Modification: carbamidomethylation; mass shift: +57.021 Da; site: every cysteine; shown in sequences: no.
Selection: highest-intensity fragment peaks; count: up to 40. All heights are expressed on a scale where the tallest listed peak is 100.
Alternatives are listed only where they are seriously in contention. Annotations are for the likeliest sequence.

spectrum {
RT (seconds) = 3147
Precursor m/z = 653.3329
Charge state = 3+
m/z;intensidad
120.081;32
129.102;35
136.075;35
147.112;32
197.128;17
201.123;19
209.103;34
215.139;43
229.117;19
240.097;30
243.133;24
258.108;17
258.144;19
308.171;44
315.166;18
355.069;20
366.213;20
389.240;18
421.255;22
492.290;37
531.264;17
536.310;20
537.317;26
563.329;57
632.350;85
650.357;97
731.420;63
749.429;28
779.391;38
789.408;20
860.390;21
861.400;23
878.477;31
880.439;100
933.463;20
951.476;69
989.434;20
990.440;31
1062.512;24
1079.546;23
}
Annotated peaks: immonium F (120.08), y1-H2O (129.10), y1 (147.11), internal VE-CO (201.12), b2 (209.10), internal LE-CO (215.14), internal VE (229.12), internal LE (243.13), y2-H2O (258.14), b3 (308.17), b8-H2O^2 (366.21), y3 (389.24), b4 (421.26), b5 (492.29), b11-NH3^2 (531.26), y4 (536.31), b6 (563.33), b7-H2O (632.35), b7 (650.36), b8-H2O (731.42), b8 (749.43), y6 (779.39), b9 (878.48), y7 (880.44), y8-H2O (933.46), y8 (951.48), y9-H2O (1062.51)
Plausible peptides:
* AHVLAASVEQ(+0.98)ATENFLEK | 0.70
* AHVLAASVEQATENFLEK isolated at M+1 | 0.30
Neutral mass: 1956.977 Da

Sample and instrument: The sample originates from Homo sapiens. The protease used was trypsin. Dissociation method: HCD.